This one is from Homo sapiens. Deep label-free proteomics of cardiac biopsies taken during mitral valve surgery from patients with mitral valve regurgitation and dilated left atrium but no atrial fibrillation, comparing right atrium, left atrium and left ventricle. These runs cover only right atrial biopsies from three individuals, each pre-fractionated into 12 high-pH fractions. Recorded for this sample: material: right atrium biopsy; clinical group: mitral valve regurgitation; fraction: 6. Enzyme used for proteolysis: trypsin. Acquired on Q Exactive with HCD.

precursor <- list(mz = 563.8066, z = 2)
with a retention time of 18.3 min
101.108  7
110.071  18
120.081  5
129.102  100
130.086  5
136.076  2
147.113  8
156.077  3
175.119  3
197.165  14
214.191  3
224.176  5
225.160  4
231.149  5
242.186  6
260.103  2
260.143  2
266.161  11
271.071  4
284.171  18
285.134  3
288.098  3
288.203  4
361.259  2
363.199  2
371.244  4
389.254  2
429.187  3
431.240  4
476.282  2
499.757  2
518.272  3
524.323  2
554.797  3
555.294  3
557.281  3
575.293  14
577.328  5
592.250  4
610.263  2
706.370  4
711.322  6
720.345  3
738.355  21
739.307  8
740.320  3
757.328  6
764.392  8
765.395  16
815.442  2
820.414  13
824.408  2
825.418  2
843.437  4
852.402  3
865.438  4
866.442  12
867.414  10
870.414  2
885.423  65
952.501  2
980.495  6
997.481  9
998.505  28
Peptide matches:
1) KIFYGSFHK (almost certain, 99%)
Modifications: none
Formula: C56H79N13O12
Calculated mass: 1125.5971 Da
Mass error: +1.4 ppm
Share of listed intensity explained: 71%
Bonds covered: 8 of 8
Protein: Collagen alpha-1(XIV) chain (COL14A1, Q05707)
Residues: 1351-1359
Protein's organism: Homo sapiens
Observed mass: 1125.599 Da
Ions assigned:
101.108	a1
110.071	immonium H
120.081	immonium F
129.102	y1-H2O
130.086	y1-NH3
136.076	immonium Y
147.113	y1
214.191	a2
224.176	b2-H2O
225.160	b2-NH3
242.186	b2
266.161	y2-H2O
284.171	y2
285.134	internal FH
361.259	a3
371.244	b3-H2O
389.254	b3
429.187	internal GSFH
431.240	y3
499.757	y8^2+
518.272	y4
554.797	prec-H2O^2+
555.294	prec-NH3^2+
557.281	y5-H2O
575.293	y5
720.345	y6-H2O
738.355	y6
815.442	a7
843.437	b7
867.414	y7-H2O
885.423	y7
952.501	a8
980.495	b8
998.505	y8